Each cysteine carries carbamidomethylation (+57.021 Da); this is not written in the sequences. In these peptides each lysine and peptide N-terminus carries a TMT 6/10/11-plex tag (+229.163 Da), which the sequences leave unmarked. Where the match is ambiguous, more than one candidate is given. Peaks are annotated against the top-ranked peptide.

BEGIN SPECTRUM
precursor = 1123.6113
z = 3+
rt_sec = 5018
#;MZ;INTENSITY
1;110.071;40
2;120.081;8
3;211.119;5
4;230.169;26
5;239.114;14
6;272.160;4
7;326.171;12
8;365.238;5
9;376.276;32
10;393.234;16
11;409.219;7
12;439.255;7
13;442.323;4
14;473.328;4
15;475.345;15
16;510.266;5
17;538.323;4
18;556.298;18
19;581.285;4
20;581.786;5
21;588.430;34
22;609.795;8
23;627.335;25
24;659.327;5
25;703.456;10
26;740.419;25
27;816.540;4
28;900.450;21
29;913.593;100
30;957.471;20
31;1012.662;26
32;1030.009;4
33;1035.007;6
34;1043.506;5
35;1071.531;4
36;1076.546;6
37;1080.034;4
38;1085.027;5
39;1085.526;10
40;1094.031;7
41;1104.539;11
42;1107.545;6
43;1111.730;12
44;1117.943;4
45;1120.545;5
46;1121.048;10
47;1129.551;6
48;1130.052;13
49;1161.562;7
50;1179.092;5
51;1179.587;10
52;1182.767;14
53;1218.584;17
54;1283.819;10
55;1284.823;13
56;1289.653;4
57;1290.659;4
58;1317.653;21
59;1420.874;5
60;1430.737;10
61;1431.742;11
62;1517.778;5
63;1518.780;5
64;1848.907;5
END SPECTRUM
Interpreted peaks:
376.276,y1 +K
475.345,y2 +V
588.430,y3 +L
703.456,y4 +D
816.540,y5 +L
913.593,y6 +P
1012.662,y7 +V
1111.730,y8 +V
1182.767,y9 +A
1283.819,y10 +T
1420.874,y11 +H
393.234,b1 +Y
556.298,b2 +Y
627.335,b3 +A
740.419,b4 +L
900.450,b5 +C
957.471,b6 +G
1104.539,b7 +F
1161.562,b8 +G
1218.584,b9 +G
1317.653,b10 +V
1430.737,b11 +L
1517.778,b12 +S
1043.506,b17(2+)
1094.031,b18(2+) +T
1129.551,b19(2+) +A
1179.092,b20(2+) +V
1085.027,b18-18(2+)
1120.545,b19-18(2+)
365.238,a1
1076.546,a7
1289.653,a10
1117.943,p-17(3+)
211.119,int(TH-28)
239.114,int(TH)
272.160,int(GLT)
326.171,int(PLD)
409.219,int(GLTH)
439.255,int(PLDL)
538.323,int(PLDLV)
110.071,Imm-H
120.081,Imm-F
230.169,cleaved tag
1085.526,b18-18(2+)+i
1121.048,b19-18(2+)+i
1130.052,b19(2+)+i
1179.587,b20(2+)+i
1284.823,y10+i
1290.659,a10+i
1431.742,b11+i
1518.780,b12+i
Sequence: YYALCGFGGVLSCGLTHTAVVPLDLVK (99%)
Modifications: only the fixed ones | Molecular formula: C149[13C]8H248N34[15N]2O41S2 | Theoretical neutral mass: 3367.8078 Da | Error: +1.3 ppm | Explained intensity: 92% | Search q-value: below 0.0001 | Source protein: Solute carrier family 25 member 3 (Slc25a3, Q8VEM8) | Protein positions: 59-85 | Protein's organism: Mus musculus | Precursor neutral mass: 3367.812 Da | Residues whose order the peaks leave open: C13-T16

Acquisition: The sample analysed here came from Mus musculus. Experimental condition: strain: C57BL/6N; sex: male and female mixed in TMT set. Protease: trypsin. The spectra come from Orbitrap Exploris 240, and fragmentation was by HCD.